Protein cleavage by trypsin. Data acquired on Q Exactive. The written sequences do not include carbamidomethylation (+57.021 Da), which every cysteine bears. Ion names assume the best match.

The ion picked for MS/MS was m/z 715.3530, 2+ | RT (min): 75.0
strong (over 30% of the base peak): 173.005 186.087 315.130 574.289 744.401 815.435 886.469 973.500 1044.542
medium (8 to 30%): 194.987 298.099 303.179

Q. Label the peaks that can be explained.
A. 973.50 [y11]; 744.40 [y8]; 315.13 [b3]; 815.44 [y9]; 574.29 [y6]; 186.09 [b2]; 886.47 [y10]; 1044.54 [y12]; 303.18 [y3]; 298.10 [b3-NH3]

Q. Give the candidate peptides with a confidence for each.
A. ANEAASAAGLAAEGAR
Match confidence: almost certain

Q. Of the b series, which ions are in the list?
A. b2 and b3.

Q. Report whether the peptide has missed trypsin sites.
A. Missed sites: 0.